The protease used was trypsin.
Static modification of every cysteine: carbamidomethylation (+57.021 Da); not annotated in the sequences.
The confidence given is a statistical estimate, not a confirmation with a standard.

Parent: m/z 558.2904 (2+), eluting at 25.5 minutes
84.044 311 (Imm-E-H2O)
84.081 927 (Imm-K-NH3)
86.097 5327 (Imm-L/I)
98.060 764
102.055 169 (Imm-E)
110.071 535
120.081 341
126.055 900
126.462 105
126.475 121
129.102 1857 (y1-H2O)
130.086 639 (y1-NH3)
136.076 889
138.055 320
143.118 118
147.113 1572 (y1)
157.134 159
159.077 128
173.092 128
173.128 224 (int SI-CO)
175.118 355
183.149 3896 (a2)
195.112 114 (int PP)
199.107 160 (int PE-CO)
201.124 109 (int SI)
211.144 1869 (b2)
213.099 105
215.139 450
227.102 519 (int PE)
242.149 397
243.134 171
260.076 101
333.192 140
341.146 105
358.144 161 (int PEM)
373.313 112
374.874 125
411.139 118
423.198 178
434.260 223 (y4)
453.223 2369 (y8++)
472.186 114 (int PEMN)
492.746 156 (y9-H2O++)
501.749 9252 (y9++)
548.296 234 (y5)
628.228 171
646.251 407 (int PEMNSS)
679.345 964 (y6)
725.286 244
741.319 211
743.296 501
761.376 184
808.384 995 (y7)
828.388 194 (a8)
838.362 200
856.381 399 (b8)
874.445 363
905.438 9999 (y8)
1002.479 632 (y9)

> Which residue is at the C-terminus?
It is lysine (K).

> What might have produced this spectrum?
IPPEMNSSIK
Estimated probability: 0.99
Other contenders: nothing close

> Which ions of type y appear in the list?
y1, y4, y5, y6, y7, y8 and y9.

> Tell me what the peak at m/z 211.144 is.
The peak at m/z 211.144 comes from b2, that is, the first 2 residues (IP), charge 1+.

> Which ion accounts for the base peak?
The ion y8 gives the peak at m/z 905.438; it corresponds to the last 8 residues (PEMNSSIK), charge 1+.